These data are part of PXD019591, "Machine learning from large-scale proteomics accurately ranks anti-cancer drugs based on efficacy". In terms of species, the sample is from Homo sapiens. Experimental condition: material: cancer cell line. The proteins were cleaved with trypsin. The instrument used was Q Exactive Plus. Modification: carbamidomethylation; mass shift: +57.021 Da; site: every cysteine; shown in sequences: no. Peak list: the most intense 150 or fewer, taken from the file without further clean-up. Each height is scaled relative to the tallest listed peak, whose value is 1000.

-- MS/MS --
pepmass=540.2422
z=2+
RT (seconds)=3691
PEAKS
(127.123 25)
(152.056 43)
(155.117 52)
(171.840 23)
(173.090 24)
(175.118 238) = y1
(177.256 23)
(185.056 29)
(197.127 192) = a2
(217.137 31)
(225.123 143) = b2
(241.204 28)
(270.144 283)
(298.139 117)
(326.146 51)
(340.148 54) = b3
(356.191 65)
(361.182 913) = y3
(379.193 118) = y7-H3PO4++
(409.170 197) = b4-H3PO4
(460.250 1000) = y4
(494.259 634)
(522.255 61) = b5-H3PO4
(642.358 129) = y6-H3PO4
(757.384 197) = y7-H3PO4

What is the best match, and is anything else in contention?
1) (pyro)-QLDS(ph)IVGER [near certain]

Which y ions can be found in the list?
y1, y3 and y4.

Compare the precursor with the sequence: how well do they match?
The error is +0.2 ppm, given a calculated m/z of 540.2421.

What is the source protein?
Keratin, type II cytoskeletal 5 (KRT5, P13647), residues 229 to 237 (shared; other genes: 2).